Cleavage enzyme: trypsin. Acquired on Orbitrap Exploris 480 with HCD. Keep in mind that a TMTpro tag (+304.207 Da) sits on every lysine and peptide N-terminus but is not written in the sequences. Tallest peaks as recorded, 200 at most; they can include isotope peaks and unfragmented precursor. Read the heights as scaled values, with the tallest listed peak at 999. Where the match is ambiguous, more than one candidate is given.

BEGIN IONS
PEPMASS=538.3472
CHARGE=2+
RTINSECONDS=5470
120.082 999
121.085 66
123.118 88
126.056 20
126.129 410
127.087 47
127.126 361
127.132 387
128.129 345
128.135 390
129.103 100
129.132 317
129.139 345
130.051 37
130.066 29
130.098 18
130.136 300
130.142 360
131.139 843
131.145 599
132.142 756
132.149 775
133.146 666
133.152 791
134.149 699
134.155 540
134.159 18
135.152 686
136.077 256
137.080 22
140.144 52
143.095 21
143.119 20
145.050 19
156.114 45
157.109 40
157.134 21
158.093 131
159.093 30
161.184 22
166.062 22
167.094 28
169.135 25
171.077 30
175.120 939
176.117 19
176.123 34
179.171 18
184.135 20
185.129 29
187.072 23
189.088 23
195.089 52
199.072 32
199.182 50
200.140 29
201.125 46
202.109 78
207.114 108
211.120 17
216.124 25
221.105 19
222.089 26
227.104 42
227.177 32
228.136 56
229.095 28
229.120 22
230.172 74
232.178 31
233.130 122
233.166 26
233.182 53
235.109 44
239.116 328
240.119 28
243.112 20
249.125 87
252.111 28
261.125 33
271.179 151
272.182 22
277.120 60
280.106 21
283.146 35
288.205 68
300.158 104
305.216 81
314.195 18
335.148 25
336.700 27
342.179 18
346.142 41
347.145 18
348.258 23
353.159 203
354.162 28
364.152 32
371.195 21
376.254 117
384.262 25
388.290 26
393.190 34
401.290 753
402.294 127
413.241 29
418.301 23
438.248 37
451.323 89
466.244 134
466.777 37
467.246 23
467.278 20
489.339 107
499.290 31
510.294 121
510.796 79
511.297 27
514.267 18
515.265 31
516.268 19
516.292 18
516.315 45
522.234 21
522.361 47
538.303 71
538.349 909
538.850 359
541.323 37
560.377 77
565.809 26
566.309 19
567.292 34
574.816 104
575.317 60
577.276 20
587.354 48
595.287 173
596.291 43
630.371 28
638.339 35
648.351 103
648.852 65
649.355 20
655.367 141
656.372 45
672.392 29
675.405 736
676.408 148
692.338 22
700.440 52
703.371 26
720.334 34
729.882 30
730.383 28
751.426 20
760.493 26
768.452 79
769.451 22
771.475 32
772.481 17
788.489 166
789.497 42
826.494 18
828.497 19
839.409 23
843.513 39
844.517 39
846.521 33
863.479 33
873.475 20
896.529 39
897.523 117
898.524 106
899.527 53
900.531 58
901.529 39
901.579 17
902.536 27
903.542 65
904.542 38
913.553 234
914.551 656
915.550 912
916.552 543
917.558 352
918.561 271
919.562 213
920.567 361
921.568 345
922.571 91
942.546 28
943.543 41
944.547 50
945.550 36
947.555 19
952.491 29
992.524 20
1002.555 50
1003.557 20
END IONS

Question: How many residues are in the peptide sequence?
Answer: Its length is 7 residues.

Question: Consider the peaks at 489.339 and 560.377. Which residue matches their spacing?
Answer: It works out to 71.038, which fits alanine (A) (residue mass 71.037).

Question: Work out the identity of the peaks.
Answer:
175.12 y1
288.21 y2
401.29 y3
516.32 y4
587.35 y5
700.44 y6
376.25 b1
489.34 b2
560.38 b3
675.41 b4
788.49 b5
901.58 b6
157.11 y1-H2O
158.09 y1-NH3
271.18 y2-NH3
384.26 y3-NH3
499.29 y4-NH3
348.26 a1
760.49 a5
538.35 prec++
300.16 internal-LAD
413.24 internal-LADI
305.22 intact tag
126.13 reporter
127.13 reporter
127.13 reporter
128.13 reporter
128.14 reporter
129.13 reporter
129.14 reporter
130.14 reporter
130.14 reporter
131.14 reporter
131.15 reporter
132.14 reporter
132.15 reporter
133.15 reporter
133.15 reporter
134.15 reporter
134.16 reporter
134.16 reporter
135.15 reporter
176.12 y1 M+1
272.18 y2-NH3 M+1
402.29 y3 M+1
538.85 prec++ M+1
676.41 b4 M+1
789.50 b5 M+1

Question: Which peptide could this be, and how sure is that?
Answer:
1. ALADILR (0.98)

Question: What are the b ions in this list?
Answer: b1, b2, b3, b4, b5 and b6.

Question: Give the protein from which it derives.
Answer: Protein shisa-6 (Shisa6, Q3UH99), residues 220 to 226.

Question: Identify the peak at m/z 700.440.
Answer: The peak at m/z 700.440 is the ion y6, which here means the last 6 residues (LADILR), charge 1+.